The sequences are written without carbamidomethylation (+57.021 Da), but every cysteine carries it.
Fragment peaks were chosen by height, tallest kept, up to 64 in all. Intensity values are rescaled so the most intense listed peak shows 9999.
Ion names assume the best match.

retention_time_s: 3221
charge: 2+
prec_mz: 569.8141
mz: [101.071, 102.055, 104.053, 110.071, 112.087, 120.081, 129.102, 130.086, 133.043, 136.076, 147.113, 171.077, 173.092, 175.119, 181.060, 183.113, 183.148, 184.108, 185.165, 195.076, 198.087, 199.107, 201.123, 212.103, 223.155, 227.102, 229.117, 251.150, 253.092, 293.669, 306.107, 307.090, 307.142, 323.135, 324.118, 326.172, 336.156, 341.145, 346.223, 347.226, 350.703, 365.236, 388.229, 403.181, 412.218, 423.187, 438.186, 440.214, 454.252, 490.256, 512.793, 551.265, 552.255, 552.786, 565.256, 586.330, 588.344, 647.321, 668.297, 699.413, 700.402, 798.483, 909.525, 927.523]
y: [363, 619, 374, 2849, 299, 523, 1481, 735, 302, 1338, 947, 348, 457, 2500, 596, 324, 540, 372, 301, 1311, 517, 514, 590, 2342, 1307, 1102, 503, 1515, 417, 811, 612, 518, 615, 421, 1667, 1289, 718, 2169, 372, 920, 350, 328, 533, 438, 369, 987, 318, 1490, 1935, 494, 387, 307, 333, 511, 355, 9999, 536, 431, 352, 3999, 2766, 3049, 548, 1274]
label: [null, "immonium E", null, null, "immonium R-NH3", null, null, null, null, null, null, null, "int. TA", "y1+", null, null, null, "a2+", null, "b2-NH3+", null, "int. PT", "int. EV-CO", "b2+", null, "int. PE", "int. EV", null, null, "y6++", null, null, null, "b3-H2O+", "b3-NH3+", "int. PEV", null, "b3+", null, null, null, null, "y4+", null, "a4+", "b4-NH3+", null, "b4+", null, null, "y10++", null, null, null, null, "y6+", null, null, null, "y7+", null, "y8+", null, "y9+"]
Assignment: NPEVIPTAAAR
Estimated confidence: confident, 99%
Other candidates: nothing close
Modifications: none; Mass error: -0.5 ppm; Backbone bonds with an ion: 7 of 10; Neutral mass: 1137.614 Da; Residues the ladder does not order: P6-T7

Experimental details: Derived from Homo sapiens. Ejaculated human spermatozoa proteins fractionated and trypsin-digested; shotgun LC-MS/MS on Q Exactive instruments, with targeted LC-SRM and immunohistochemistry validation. The sample: material: ejaculated spermatozoa. Digestion: trypsin. The fragmentation method was HCD.